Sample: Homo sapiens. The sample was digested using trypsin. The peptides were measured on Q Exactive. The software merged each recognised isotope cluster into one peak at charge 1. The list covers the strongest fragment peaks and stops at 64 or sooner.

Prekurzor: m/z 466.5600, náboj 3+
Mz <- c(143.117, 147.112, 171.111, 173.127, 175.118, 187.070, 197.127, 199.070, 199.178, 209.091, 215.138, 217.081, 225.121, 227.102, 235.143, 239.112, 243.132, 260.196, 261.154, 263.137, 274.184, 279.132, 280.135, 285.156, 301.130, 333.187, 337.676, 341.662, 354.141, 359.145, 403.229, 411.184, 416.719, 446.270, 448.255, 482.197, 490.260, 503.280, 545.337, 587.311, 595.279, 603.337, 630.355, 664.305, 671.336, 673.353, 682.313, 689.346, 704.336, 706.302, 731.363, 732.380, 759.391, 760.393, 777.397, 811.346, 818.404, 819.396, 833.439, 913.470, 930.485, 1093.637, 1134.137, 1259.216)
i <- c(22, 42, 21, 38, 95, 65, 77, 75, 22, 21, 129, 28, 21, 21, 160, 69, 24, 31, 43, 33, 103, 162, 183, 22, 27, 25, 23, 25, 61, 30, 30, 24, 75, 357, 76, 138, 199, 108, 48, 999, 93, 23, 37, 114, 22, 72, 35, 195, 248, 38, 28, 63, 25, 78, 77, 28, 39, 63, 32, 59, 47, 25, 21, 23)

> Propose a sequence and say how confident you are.
THDQLSEPSEVR, almost certain, 99%

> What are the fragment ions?
175.118 is y1, 239.112 is b2, 274.184 is y2, 285.156 is y5-H2O 2+, 341.662 is b6 2+, 354.141 is b3, 403.229 is y3, 482.197 is b4, 490.260 is y4, 587.311 is y5, 595.279 is b5, 664.305 is b6-H2O, 682.313 is b6, 811.346 is b7

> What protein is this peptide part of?
Plectin (PLEC, Q15149), residues 3970 to 3981.

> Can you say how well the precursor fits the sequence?
The calculated m/z is 466.5600, so the error is -0.1 ppm.

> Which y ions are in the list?
y1, y2, y3, y4 and y5.